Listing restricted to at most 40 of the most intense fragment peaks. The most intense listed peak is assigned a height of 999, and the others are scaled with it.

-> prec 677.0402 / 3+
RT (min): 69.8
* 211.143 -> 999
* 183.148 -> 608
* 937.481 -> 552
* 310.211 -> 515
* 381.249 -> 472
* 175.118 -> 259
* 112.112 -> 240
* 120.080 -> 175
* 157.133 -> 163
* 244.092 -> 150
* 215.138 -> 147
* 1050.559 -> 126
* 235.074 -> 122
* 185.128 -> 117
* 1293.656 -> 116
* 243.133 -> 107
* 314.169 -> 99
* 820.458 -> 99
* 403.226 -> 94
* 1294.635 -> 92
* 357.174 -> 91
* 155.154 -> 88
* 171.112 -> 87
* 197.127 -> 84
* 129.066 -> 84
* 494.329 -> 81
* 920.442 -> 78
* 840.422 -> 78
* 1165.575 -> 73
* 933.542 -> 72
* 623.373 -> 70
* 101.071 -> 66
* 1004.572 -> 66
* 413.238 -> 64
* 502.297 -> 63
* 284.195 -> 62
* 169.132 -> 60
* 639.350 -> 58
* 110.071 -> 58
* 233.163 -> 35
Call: [Delta:H(2)C(2)]-IAVALEIGADLPSNHVIDR
Confidence: 0.90
PTMs: an acetaldehyde adduct on the N-terminus
Calculated mass: 2028.1004 Da
Mass error: -0.8 ppm
Backbone bonds with an ion: 14 of 18
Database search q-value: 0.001
Protein: Protein arginine N-methyltransferase 5 (PRMT5, O14744)
Location: 202-220
Protein's organism: Homo sapiens
Neutral mass: 2028.099 Da
Stretches of unproven order: I1-A2, G8-A9, S13-N14, I17-D18
Fragment assignments:
  175.118 y1
  403.226 y3
  502.297 y4
  639.350 y5
  840.422 y7
  937.481 y8
  1050.559 y9
  1165.575 y10
  1293.656 y12
  211.143 b2
  310.211 b3
  381.249 b4
  494.329 b5
  623.373 b6
  920.442 y8-17
  112.112 a1
  183.148 a2
  101.071 internal GA-28
  129.066 internal GA
  157.133 internal AL-28
  171.112 internal AV
  185.128 internal AL
  215.138 internal LE-28
  243.133 internal LE
  244.092 internal GAD
  284.195 internal VAL
  314.169 internal ALE
  357.174 internal IGAD
  413.238 internal VALE
  110.071 imm(H)

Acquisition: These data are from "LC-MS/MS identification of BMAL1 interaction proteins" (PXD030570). Sampled organism(s): Homo sapiens. The peptides come from proteins digested with trypsin. Peptides were fragmented with HCD and the spectra were recorded on Q Exactive.